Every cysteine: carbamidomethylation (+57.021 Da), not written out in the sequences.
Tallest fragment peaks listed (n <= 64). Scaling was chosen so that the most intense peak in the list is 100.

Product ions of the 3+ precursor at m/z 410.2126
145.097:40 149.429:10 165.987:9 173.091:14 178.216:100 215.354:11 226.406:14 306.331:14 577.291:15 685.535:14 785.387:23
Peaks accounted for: 577.291 is y3 +CK(gg)R; 785.387 is y5 +AH; 173.091 is b2 +TA; 145.097 is a2
Leading candidate: TATAVAHCK(gg)R
How sure: 0.90
Elemental formula: C49H85N19O16S
Mass error: +1.4 ppm
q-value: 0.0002
Source protein: Small ribosomal subunit protein uS9 (RPS16, P62249)
Observed mass: 1227.616 Da
Stretches of unproven order: T1-A2, T3-V5, A6-H7, C8-R10

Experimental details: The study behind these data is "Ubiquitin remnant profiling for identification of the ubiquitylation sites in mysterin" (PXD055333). This sample is of Homo sapiens origin. Conditions of this sample: strain: HEK293T; material: cells; genotype: mysterin RING finger and RZ finger mutant (H4014N/H4509A) overexpression; extract: K-ε-GG ubiquitin remnant peptide enrichment. The sample was digested using trypsin. The fragmentation method was HCD, and the measurements were made on Orbitrap Fusion Lumos.